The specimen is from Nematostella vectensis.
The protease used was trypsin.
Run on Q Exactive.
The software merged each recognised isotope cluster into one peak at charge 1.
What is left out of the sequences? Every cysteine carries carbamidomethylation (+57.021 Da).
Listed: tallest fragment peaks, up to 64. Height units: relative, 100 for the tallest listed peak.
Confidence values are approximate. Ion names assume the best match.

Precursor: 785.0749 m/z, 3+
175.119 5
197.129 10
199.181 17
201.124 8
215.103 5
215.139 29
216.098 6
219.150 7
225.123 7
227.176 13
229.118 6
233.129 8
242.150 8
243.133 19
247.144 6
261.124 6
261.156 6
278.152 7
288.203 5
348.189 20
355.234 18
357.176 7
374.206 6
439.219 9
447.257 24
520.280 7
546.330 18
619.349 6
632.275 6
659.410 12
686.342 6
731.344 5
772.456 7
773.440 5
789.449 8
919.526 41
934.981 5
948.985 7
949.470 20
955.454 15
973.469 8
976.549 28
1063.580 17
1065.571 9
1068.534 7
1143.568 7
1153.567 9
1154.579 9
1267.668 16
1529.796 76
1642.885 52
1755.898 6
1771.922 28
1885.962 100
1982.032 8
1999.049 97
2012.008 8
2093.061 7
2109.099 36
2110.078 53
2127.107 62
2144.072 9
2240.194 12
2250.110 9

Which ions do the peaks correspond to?
261.156 y_2 +NK | 348.189 y_3 +S | 447.257 y_4 +V | 546.330 y_5 +V | 659.410 y_6 +L | 919.526 y_8 +PY | 976.549 y_9 +G | 1063.580 y_10 +S | 1267.668 y_12 +GF | 2012.008 y_18 | 243.133 b_2 +EL | 973.469 b_8 | 1143.568 b_10 +IG | 2093.061 b_19 | 225.123 b_2-H2O | 439.219 b_4-H2O | 955.454 b_8-H2O | 1068.534 b_9-H2O | 215.139 a_2 | 374.206 internal-PYL

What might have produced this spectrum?
ELVDLCKDIGFSGPYLVVSNK - 0.99

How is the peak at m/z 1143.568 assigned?
The signal at m/z 1143.568 corresponds to b_10, namely the first 10 residues (ELVDLCKDIG), charge 1+.

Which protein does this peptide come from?
Arsenite methyltransferase (NEMVEDRAFT_v1g98842, A7RZM6), residues 212 to 232.

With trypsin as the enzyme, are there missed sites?
Cleavage was missed after K7, for a total of 1.